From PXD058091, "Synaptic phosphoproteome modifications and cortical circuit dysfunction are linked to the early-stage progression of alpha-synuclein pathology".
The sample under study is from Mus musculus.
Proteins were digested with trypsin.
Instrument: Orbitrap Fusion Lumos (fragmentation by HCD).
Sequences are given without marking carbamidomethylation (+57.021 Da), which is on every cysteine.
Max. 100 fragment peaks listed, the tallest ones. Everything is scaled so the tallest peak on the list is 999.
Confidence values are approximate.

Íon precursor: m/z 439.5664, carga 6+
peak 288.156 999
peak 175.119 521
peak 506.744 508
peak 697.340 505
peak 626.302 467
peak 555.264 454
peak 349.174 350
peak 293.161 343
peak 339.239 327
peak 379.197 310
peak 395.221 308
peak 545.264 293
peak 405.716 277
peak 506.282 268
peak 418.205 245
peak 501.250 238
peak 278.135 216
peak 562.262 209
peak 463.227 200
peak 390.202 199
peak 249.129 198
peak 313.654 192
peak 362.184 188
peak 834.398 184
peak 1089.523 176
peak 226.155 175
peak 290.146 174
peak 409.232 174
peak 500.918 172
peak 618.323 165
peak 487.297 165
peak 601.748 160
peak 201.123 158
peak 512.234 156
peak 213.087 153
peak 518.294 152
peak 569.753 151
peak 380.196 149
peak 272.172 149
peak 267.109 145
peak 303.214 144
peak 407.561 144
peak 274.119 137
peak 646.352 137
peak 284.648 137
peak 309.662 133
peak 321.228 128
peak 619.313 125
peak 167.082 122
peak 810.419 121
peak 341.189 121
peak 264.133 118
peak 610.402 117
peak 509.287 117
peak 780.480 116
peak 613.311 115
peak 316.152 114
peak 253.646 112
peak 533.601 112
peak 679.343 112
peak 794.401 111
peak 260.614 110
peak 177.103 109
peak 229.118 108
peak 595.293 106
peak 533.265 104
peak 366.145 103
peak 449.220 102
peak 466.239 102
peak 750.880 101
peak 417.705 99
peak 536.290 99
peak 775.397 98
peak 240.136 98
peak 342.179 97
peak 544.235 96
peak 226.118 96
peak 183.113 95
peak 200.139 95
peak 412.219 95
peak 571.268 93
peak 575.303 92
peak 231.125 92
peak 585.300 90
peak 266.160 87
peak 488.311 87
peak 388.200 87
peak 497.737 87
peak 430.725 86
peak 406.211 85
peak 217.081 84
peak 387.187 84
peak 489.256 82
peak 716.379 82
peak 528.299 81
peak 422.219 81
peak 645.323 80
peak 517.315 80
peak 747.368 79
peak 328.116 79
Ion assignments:
175.119 → y1
339.239 → b3
545.264 → y10²⁺
501.250 → y14³⁺+i
834.398 → y7
1089.523 → y10
226.155 → b2
500.918 → y14³⁺
618.323 → y5
518.294 → b9²⁺
303.214 → y2
309.662 → y5²⁺
321.228 → b3-H2O
509.287 → b9-H2O²⁺
533.601 → y15³⁺+i
794.401 → b7
533.265 → y15³⁺
750.880 → y14²⁺
417.705 → y7²⁺
747.368 → y6
Peptide: KPIPDDQKLPPDAKPSASEGEEKR
Probability correct: 0.90
Chemical formula: C113H186N32O40; Monoisotopic mass: 2631.3504 Da; Error: +1.6 ppm; Backbone bonds with an ion: 11 of 23; Species: Mus musculus; Residues whose order the peaks leave open: K1-P2, P4-Q7, K8-L9, P11-K14, P15-A17, G20-E22
Probable second peptide in the scan: KHEAFESDLAAHQDR, 4+, precursor 439.21. Ions: b2 266.160, y2 290.146, y3 418.205, b4 466.239, y4 555.264, b5 613.311, y5 626.302, y6 697.340, y7 810.419